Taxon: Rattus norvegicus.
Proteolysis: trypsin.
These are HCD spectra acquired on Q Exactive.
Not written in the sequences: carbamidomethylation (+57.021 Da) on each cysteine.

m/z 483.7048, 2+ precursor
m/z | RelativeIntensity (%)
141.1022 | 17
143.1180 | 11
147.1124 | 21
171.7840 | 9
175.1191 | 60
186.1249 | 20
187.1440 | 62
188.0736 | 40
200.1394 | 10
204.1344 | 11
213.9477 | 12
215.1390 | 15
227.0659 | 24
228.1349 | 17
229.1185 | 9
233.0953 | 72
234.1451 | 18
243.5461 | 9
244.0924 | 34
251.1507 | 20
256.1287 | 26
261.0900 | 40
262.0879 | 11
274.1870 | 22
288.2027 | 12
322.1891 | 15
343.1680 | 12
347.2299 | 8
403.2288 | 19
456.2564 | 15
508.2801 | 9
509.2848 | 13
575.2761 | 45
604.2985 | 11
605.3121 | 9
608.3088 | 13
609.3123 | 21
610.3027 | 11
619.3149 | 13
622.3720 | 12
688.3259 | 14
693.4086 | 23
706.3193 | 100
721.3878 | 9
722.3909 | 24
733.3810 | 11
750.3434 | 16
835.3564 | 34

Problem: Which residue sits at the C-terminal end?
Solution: That is arginine (R).

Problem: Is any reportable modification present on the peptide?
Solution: No reportable modification.

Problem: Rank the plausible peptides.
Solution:
1) MEMGDEVR, 99%

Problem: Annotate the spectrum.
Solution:
| m/z | ion |
|---|---|
| 706.32 | y6 |
| 233.10 | a2 |
| 175.12 | y1 |
| 575.28 | y5 |
| 261.09 | b2 |
| 835.36 | y7 |
| 274.19 | y2 |
| 403.23 | y3 |

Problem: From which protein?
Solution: Apolipoprotein B-100 (Apob, Q7TMA5), residues 522 to 529.

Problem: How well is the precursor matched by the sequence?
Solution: Compared with the calculated m/z (483.7046), the error amounts to +0.4 ppm.

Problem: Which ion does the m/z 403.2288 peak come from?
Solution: That peak, m/z 403.2288, is y3: the last 3 residues (EVR), charge 1+.